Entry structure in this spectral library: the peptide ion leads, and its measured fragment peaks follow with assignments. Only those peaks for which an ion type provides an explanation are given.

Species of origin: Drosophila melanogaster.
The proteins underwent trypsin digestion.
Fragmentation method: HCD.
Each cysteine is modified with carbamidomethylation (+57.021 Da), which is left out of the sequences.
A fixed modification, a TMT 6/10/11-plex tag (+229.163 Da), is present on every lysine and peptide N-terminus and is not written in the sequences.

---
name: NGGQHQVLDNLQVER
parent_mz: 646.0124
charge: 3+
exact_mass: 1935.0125
x: [110.072,112.087,158.093,175.119,200.140,228.135,229.119,230.078,230.170,242.150,266.125,287.136,304.162,343.162,344.213,353.186,353.677,356.194,362.191,370.705,386.204,401.235,403.232,417.216,417.708,426.221,430.263,456.246,458.257,467.243,471.220,475.756,514.263,531.290,558.321,569.289,581.298,586.316,589.810,638.315,640.338,644.375,695.381,706.350,723.375,740.402,741.389,758.417,851.434,856.418,873.444,986.529,1085.597,1195.641,1196.630,1213.654]
int: [100,3,3,23,8,4,3,4,6,3,7,3,4,8,4,3,3,2,23,35,2,5,3,2,6,41,3,3,19,2,1,6,2,5,31,2,2,86,3,2,1,6,11,2,20,1,3,27,2,2,18,29,23,2,7,7]
ion: ["imm H","imm R-NH3","y1-NH3","y1","int. QV-CO","int. QV","int. LD","int. DN","tag ion","int. LQ","int. QH","y2-NH3","y2","int. LDN","b1","b5-H2O²⁺","b5-NH3²⁺","int. NLQ","b5²⁺","y6-H2O²⁺","y3-NH3","b2","y3","b6-H2O²⁺","b6-NH3²⁺","b6²⁺","a3","int. QVLD","b3","b7-NH3²⁺","int. DNLQ","b7²⁺","y4-NH3","y4","a4","b4-NH3","b9-NH3²⁺","b4","b9²⁺","b10-NH3²⁺","precursor-NH3³⁺","y5","a5","b5-NH3","b5","y6-H2O","y6-NH3","y6","b6","y7-NH3","y7","y8","y9","y10-H2O","y10-NH3","y10"]
Chance of being right: 0.99

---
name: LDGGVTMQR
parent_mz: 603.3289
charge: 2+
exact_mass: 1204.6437
x: [101.071,104.053,112.087,158.092,175.119,230.077,230.170,286.151,303.177,315.166,315.259,329.145,343.254,417.191,458.281,515.303,544.331,572.324,643.399,671.393,730.365,744.446,748.378,754.430,772.441,863.403]
int: [7,21,13,18,63,11,100,21,6,6,20,7,12,8,25,10,8,51,24,26,6,5,49,9,18,6]
ion: ["imm Q","imm M","imm R-NH3","y1-NH3","y1","int. DGG","tag ion","y2-NH3","y2","int. GGVT","a1","int. DGGV","b1","y3-NH3","b2","b3","a4","b4","a5","b5","y7-H2O","a6","y7","b6-H2O","b6","y8"]
Chance of being right: 0.99

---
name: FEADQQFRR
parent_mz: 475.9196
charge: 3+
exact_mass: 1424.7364
x: [112.087,120.081,157.109,158.093,175.119,187.072,230.170,244.093,303.678,314.194,349.245,359.194,367.707,377.240,416.707,425.221,432.236,460.740,461.263,478.288,506.283,525.261,549.326,559.311,560.297,577.321,589.322,606.349,692.347,717.381,734.409,820.406,832.409,903.446,1032.489]
int: [33,98,6,16,100,6,68,12,4,17,18,25,85,52,8,18,4,8,35,34,87,4,12,8,7,33,26,5,54,19,7,8,11,8,6]
ion: ["imm R-NH3","imm F","y1-H2O","y1-NH3","y1","int. AD","tag ion","int. DQ","y4²⁺","y2-NH3","a1","y5-NH3²⁺","y5²⁺","b1","y6-NH3²⁺","y6²⁺","int. QFR","y7²⁺","y3-NH3","y3","b2","y8²⁺","a3","b3-H2O","int. QQFR","b3","y4-NH3","y4","b4","y5-NH3","y5","b5","y6-NH3","y7-NH3","y8-NH3"]
Chance of being right: 0.99

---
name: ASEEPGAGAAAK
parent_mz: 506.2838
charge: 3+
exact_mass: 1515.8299
x: [115.087,143.082,155.082,200.103,209.093,226.119,227.103,230.170,259.679,273.212,283.140,301.207,354.177,360.245,376.276,388.240,447.314,489.288,499.272,517.283,518.352,589.389,618.331,628.316,646.326,646.408,717.448,743.380,772.407,774.469,782.391,800.401,843.443,871.439,928.460]
int: [11,6,26,9,3,12,1,31,1,3,9,8,2,2,51,10,64,10,3,39,52,11,23,11,100,24,4,7,4,7,20,45,6,5,12]
ion: ["int. AA-CO","int. AA","int. PG","int. AGA","int. EP-H2O","int. PGA","int. EP","tag ion","y3²⁺","a1","int. PGAG","b1","int. PGAGA","a2","y1","b2","y2","a3","b3-H2O","b3","y3","y4","a4","b4-H2O","b4","y5","y6","b5","a6","y7","b6-H2O","b6","a7","b7","b8"]
Chance of being right: 0.99

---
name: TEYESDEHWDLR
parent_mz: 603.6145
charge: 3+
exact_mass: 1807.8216
x: [102.055,110.072,112.087,136.076,157.108,158.092,159.092,175.119,203.066,230.170,239.114,249.098,265.118,267.109,271.176,288.203,293.113,296.151,302.114,303.223,324.145,331.218,382.136,386.204,403.230,432.265,439.173,460.260,572.284,589.310,595.329,623.324,724.372,726.369,752.367,839.399,855.409,936.415,954.426,1055.476,1083.469,1168.506]
int: [14,75,3,29,2,12,13,41,2,33,2,10,3,8,14,100,2,5,4,7,6,12,4,2,10,11,4,43,2,15,12,15,7,4,12,3,3,3,17,2,3,1]
ion: ["imm E","imm H","imm R-NH3","imm Y","y1-H2O","y1-NH3","imm W","y1","int. SD","tag ion","int. EH-CO","int. EH-H2O","int. EY-CO","int. EH","y2-NH3","y2","int. EY","int. HW-CO","int. WD","a1","int. HW","b1","int. DEH","y3-NH3","y3","a2","int. HWD","b2","y4-NH3","y4","a3","b3","a4","y5","b4","b5","y6","b6-H2O","b6","a7","b7","y9-H2O"]
Chance of being right: 0.99